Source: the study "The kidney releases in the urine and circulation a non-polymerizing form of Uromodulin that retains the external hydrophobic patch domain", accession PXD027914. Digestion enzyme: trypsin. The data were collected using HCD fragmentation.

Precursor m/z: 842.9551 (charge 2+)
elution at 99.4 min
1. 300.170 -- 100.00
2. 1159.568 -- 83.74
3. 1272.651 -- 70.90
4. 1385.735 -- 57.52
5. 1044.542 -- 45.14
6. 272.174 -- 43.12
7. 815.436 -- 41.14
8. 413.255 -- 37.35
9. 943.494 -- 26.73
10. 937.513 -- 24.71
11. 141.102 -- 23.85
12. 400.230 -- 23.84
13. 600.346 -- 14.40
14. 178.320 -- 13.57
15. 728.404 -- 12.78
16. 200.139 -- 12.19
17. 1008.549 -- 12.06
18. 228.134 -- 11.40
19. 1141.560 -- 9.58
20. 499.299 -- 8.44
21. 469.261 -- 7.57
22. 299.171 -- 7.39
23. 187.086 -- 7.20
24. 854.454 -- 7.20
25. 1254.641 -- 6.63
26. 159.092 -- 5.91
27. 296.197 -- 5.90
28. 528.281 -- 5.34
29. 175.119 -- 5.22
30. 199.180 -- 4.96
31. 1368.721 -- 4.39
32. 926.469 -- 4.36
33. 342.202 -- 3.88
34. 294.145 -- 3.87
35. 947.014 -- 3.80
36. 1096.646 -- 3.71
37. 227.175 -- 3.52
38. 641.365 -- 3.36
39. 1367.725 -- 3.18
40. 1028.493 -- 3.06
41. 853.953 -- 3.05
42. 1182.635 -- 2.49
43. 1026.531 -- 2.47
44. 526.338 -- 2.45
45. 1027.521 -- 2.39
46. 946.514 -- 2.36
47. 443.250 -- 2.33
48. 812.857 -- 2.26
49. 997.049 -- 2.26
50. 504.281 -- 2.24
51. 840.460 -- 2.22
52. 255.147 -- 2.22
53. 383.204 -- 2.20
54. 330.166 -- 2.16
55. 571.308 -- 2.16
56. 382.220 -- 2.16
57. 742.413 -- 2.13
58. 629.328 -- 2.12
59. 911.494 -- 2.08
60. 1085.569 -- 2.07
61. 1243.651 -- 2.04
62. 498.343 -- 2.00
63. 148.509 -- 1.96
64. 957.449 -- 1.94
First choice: IWLLDTQSQTVQPR (confidence 50%); alternatively IWILDTQSQTVQPR (confidence 50%)
These differ only by I and L, which have the same mass.
Measured neutral mass: 1683.896 Da
Peak assignments (first sequence): 159.09 is imm W; 175.12 is y1; 199.18 is int(LL-CO); 200.14 is int(VQ-CO); 227.18 is int(LL); 228.13 is int(VQ); 255.15 is y2-NH3; 272.17 is y2; 300.17 is b2; 330.17 is int(LDT); 342.20 is int(LLD); 382.22 is y3-H2O; 383.20 is y3-NH3; 400.23 is y3; 413.26 is b3; 443.25 is int(LLDT); 498.34 is a4; 499.30 is y4; 526.34 is b4; 528.28 is int(WLLD); 600.35 is y5; 641.37 is b5; 728.40 is y6; 742.41 is b6; 815.44 is y7; 926.47 is y8-NH3; 943.49 is y8; 1026.53 is y9-H2O; 1027.52 is y9-NH3; 1044.54 is y9; 1085.57 is b9; 1141.56 is y10-H2O; 1159.57 is y10; 1254.64 is y11-H2O; 1272.65 is y11; 1367.73 is y12-H2O; 1368.72 is y12-NH3; 1385.74 is y12